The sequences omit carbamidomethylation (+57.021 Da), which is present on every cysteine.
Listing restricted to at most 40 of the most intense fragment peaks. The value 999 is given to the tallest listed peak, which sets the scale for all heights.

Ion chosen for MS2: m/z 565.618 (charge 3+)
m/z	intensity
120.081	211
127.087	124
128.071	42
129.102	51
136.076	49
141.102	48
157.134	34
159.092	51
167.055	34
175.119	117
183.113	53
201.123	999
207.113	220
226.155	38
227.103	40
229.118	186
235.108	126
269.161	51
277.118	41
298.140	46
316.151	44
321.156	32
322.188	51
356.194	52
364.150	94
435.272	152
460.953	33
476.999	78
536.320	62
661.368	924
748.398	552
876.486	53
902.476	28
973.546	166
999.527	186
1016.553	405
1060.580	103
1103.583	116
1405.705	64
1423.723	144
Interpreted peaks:
175.119  y1 +R
322.188  y2 +F
435.272  y3 +I
661.368  y5 +PE
748.398  y6 +S
1016.553  y8 +PK[+43.0058]
1103.583  y9 +S
229.118  b2 +DL
316.151  b3 +S
902.476  y7-NH3
999.527  y8-NH3
298.140  b3-H2O
201.123  a2
207.113  internal-SF-CO
227.103  internal-PE
235.108  internal-SF
269.161  internal-PK[+43.0058]
277.118  internal-FE
356.194  internal-SPK[+43.0058]
364.150  internal-SFE
120.081  imm. F
What it could be:
1) DLSFESPK[+43.0058]SPEIFR (0.90)
Mods: carbamylation on K8
Monoisotopic mass: 1693.8312 Da
Matched intensity: 79%
Cleavages seen: 9 of 13
Protein match: Protein-export protein SecB (secB, Q9HU56)
Protein positions: 26-39
Protein's organism: Pseudomonas aeruginosa

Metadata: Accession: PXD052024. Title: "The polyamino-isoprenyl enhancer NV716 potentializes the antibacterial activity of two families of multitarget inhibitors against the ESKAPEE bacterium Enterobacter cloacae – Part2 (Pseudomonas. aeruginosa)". The sample derives from Pseudomonas aeruginosa BWHPSA046. Experimental condition: strain: PAO1; material: total cell lysate; extract: streptavidin enrichment of desthiobiotin-clicked proteins. Enzyme: trypsin. MS used: Q Exactive Plus. Multiply charged fragments may be listed at their singly charged m/z, since the data were charge-deconvoluted.